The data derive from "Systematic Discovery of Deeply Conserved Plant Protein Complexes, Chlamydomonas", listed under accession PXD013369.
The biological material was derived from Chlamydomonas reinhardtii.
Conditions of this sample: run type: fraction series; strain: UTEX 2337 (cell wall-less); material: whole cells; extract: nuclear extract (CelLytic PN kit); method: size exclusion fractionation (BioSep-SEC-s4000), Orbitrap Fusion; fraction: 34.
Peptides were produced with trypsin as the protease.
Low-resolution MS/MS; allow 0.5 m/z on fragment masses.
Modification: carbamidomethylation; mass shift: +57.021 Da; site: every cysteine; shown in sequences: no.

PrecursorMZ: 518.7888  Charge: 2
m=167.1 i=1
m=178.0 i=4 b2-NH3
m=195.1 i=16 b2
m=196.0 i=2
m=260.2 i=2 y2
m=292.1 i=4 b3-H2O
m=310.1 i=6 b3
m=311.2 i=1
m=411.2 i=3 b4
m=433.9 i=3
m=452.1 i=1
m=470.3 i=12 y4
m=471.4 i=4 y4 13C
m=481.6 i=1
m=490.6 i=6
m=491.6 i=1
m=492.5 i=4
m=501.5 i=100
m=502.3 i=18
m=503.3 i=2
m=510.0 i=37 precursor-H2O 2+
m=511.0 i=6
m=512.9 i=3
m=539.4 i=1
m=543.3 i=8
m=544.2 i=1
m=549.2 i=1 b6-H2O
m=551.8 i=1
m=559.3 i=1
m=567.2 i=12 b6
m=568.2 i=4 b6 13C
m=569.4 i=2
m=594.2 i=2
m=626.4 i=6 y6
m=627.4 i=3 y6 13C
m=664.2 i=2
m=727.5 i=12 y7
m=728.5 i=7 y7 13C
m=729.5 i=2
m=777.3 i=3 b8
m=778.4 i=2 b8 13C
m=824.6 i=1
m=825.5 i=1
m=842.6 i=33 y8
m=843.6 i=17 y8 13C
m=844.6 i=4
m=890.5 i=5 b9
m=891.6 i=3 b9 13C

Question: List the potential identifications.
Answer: GHDTGVPLLK
Chance of being right: 99%